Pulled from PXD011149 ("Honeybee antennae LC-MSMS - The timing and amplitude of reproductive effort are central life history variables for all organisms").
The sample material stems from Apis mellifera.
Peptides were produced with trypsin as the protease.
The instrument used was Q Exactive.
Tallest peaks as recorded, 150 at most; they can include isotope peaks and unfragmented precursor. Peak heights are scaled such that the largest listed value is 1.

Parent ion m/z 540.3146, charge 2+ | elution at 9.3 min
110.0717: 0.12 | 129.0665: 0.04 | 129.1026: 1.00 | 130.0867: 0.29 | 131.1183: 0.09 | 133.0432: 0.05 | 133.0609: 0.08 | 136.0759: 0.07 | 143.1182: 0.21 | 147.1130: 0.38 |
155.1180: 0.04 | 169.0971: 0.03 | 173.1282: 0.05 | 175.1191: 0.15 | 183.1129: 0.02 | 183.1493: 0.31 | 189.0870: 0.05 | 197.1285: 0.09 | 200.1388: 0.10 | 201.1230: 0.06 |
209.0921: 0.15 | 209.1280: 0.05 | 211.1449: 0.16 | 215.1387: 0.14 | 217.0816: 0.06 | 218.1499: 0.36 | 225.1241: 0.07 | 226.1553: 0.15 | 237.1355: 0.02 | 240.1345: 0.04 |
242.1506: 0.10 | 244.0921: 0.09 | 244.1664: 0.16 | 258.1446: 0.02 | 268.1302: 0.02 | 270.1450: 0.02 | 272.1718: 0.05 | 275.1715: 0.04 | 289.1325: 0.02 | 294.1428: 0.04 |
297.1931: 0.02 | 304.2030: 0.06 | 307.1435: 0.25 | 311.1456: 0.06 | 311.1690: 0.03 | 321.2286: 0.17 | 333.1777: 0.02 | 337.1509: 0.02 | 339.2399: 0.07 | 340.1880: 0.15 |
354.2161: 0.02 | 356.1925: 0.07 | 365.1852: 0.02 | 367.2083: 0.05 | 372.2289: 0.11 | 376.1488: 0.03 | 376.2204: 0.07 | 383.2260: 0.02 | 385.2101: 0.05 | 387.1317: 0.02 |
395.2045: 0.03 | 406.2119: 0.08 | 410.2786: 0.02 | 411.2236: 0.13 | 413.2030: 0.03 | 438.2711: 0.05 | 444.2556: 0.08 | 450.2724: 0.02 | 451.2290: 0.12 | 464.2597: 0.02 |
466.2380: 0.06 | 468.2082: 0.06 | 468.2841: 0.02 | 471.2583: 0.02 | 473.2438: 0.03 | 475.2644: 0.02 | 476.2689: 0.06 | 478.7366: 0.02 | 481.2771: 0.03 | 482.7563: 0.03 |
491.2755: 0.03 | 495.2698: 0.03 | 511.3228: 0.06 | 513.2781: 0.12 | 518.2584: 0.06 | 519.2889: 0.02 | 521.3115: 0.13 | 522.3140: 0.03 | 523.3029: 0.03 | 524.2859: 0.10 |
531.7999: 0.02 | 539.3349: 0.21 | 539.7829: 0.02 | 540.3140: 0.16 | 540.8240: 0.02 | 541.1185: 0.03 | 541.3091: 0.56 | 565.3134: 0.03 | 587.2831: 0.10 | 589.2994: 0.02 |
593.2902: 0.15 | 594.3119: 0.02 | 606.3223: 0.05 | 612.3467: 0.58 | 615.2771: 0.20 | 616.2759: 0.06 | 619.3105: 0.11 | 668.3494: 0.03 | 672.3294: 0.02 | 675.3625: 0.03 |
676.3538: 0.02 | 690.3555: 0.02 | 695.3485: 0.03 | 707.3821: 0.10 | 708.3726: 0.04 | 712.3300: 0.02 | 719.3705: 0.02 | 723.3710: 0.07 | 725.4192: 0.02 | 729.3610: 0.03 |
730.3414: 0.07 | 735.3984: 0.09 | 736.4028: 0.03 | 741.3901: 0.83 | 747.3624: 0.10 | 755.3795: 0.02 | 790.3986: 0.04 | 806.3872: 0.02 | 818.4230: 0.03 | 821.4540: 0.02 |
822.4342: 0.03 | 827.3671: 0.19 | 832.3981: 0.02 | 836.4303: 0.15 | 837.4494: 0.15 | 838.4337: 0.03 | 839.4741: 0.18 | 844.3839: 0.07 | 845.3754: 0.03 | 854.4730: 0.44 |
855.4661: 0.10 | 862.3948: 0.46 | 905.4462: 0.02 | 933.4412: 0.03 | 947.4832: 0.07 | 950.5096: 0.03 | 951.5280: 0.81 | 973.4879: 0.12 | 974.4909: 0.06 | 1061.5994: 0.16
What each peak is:
m/z 175.1191: y1+ +R
m/z 444.2556: y4+ +PAT
m/z 612.3467: y6+ +AP
m/z 741.3901: y7+ +E
m/z 854.4730: y8+ +I
m/z 951.5280: y9+ +P
m/z 476.2689: y9++
m/z 226.1553: b2+ +KP
m/z 339.2399: b3+ +I
m/z 468.2841: b4+ +E
m/z 523.3029: y5-H2O+
m/z 524.2859: y5-NH3+
m/z 837.4494: y8-NH3+
m/z 209.1280: b2-NH3+
m/z 321.2286: b3-H2O+
m/z 450.2724: b4-H2O+
m/z 521.3115: b5-H2O+
m/z 531.7999: precursor-NH3++
m/z 540.3140: precursor++
m/z 270.1450: PAT internal
m/z 340.1880: PIE internal
m/z 411.2236: PIEA internal
m/z 522.3140: b5-H2O+ 13C
Best match: KPIEAPPATR
Confidence: very strong, 99%
Modifications: none; Theoretical neutral mass: 1078.6135 Da; Intensity explained: 29%; Backbone bonds with an ion: 6 of 9; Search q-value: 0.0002; Protein: Microtubule-associated protein futsch (LOC725131, A0A7M7SP15); Position in protein: 652-661; Measured neutral mass: 1078.615 Da; Order taken from the database: A5-P6, P7-T9